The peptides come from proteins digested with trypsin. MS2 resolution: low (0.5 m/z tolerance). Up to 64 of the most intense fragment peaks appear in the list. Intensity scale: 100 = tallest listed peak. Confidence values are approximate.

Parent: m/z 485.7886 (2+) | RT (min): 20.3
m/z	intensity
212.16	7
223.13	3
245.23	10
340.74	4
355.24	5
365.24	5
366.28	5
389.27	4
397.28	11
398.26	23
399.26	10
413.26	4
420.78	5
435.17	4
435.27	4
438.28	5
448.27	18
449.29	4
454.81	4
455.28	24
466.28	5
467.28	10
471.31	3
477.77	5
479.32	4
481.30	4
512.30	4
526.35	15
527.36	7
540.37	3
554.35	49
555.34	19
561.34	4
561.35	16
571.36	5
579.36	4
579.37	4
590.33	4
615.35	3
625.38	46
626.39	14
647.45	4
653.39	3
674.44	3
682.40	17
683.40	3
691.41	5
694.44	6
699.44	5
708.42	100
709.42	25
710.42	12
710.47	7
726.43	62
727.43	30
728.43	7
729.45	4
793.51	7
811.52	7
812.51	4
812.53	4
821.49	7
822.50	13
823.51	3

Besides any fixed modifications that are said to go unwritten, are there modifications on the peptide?
Negative.

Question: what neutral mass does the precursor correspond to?
969.563 Da = 2 × (m/z − 1.00728).

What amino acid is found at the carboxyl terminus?
L/I, that is, leucine or isoleucine.

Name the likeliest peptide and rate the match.
FIHGVATLL (99%)

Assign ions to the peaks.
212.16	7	unknown
223.13	3	unknown
245.23	10	y2
340.74	4	unknown
355.24	5	unknown
365.24	5	unknown
366.28	5	unknown
389.27	4	unknown
397.28	11	unknown
398.26	23	b3
399.26	10	unknown
413.26	4	unknown
420.78	5	unknown
435.17	4	unknown
435.27	4	unknown
438.28	5	unknown
448.27	18	unknown
449.29	4	unknown
454.81	4	unknown
455.28	24	b4
466.28	5	unknown
467.28	10	unknown
471.31	3	unknown
477.77	5	unknown
479.32	4	unknown
481.30	4	unknown
512.30	4	unknown
526.35	15	a5
527.36	7	unknown
540.37	3	unknown
554.35	49	b5
555.34	19	unknown
561.34	4	unknown
561.35	16	unknown
571.36	5	unknown
579.36	4	unknown
579.37	4	unknown
590.33	4	unknown
615.35	3	unknown
625.38	46	b6
626.39	14	b6 13C
647.45	4	unknown
653.39	3	unknown
674.44	3	unknown
682.40	17	unknown
683.40	3	unknown
691.41	5	unknown
694.44	6	unknown
699.44	5	unknown
708.42	100	b7-H2O
709.42	25	b7-H2O 13C
710.42	12	y7
710.47	7	unknown
726.43	62	b7
727.43	30	b7 13C
728.43	7	unknown
729.45	4	unknown
793.51	7	unknown
811.52	7	a8
812.51	4	unknown
812.53	4	unknown
821.49	7	b8-H2O
822.50	13	unknown
823.51	3	unknown

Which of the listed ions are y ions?
y2 and y7.

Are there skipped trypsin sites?
No.

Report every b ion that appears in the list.
b3, b4, b5, b6 and b7.

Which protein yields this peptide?
Vacuolar transporter chaperone complex subunit 4 (VTC4, P47075), residues 459 to 467.